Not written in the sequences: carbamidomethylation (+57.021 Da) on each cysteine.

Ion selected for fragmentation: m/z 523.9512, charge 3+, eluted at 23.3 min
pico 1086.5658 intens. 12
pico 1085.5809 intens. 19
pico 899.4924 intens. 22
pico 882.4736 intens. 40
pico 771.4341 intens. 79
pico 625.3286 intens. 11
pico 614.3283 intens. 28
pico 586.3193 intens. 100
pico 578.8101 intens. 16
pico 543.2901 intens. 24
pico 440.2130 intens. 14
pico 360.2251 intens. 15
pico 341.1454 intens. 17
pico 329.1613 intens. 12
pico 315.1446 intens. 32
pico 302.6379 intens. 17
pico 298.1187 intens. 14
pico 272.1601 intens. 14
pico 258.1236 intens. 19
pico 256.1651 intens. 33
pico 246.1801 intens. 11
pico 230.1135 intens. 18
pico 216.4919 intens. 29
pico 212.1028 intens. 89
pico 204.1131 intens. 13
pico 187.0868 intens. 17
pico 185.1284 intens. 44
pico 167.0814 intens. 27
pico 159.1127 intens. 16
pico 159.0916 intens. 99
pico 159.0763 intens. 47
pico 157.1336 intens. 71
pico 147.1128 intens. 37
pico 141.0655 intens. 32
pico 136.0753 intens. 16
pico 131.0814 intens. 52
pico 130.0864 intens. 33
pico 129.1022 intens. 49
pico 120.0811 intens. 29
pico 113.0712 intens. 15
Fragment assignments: b8+ = 882.4736, b3+ = 341.1454, b4+ = 440.2130, b11-NH3++ = 625.3286
Possible identities:
1) DPQVKVSQLDRER [0.90]
Modified residues: none
Cleavages seen: 3 of 12
Protein: Adenylate kinase 7 (EmuJ_000707300, A0A068YB52)
Position in protein: 342-354
Neutral mass: 1568.832 Da
Order not fixed by the main ion series: D1-Q3, K5-Q8, L9-R13

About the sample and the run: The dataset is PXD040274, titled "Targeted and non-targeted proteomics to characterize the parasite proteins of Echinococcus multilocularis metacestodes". Taxonomy: Echinococcus multilocularis. Recorded for this sample: material: metacestode vesicle tissue; method: nanoLC C18, Q Exactive, data-dependent label-free. Proteolytic enzyme: trypsin. The peptide ions were fragmented by HCD.